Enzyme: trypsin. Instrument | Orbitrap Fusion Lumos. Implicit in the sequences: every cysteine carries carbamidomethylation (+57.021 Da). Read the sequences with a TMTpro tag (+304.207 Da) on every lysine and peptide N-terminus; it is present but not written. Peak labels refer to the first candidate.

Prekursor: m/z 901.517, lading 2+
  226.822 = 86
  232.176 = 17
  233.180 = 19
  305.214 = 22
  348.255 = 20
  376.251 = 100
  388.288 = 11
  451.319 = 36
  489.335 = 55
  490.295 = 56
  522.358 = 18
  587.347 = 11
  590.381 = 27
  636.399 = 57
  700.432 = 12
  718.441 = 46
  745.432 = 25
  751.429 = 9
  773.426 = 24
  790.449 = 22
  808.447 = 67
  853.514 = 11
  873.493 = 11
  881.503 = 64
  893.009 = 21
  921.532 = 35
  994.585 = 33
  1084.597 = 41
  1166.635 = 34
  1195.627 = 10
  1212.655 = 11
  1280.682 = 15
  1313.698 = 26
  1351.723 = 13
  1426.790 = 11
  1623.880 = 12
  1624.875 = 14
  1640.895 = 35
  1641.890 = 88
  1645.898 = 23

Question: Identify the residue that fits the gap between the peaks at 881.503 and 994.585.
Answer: The difference is 113.082, which corresponds to leucine or isoleucine (L/I), residue mass 113.084.

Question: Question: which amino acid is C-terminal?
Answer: The residue is lysine (K).

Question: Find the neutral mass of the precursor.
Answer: 1801.019 Da, found by subtracting 1.00728 from the m/z and multiplying the difference by 2.

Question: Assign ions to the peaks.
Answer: 451.319 [y1] | 522.358 [y2] | 636.399 [y3] | 751.429 [y4] | 808.447 [y5] | 921.532 [y6] | 1084.597 [y7] | 1212.655 [y8] | 1313.698 [y9] | 1426.790 [y10] | 376.251 [b1] | 489.335 [b2] | 590.381 [b3] | 718.441 [b4] | 881.503 [b5] | 994.585 [b6] | 1166.635 [b8] | 1280.682 [b9] | 1351.723 [b10] | 1195.627 [y8-NH3] | 700.432 [b4-H2O] | 348.255 [a1] | 853.514 [a5] | 893.009 [p-NH3(2+)] | 305.214 [whole tag]

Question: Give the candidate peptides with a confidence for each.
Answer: AITQYIGDNAK
How sure: 99%